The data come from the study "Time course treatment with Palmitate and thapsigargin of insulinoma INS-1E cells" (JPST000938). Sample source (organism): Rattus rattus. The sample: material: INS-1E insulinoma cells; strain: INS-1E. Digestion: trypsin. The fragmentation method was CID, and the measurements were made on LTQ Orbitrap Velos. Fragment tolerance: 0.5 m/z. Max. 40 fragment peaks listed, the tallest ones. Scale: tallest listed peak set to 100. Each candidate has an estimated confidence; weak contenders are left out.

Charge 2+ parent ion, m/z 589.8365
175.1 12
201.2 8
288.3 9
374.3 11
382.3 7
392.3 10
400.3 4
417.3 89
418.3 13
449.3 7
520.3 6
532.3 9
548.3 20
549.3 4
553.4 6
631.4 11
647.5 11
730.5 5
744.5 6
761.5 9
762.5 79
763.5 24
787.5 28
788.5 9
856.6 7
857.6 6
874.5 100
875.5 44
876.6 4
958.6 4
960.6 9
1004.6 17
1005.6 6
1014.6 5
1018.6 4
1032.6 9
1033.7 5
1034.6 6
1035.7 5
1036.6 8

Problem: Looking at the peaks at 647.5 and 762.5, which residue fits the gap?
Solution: Observed difference: 115.0. Matching residue: aspartate (D). Residue mass: 115.0.

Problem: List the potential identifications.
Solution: (itraq8)-SGVVDLER
Confidence: very high

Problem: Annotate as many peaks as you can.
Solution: 175.1 = y1, 392.3 = b1, 400.3 = y3-NH3, 417.3 = y3, 418.3 = y3 iso1, 449.3 = b2, 520.3 = a3, 532.3 = y4, 548.3 = b3, 549.3 = b3 iso1, 631.4 = y5, 647.5 = b4, 730.5 = y6, 744.5 = b5-H2O, 762.5 = b5, 763.5 = b5 iso1, 787.5 = y7, 788.5 = y7 iso1, 1004.6 = b7, 1005.6 = b7 iso1

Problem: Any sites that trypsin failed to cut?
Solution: There are none.

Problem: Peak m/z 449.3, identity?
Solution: The signal at m/z 449.3 is annotated b2: the first 2 residues (SG), charge 1+.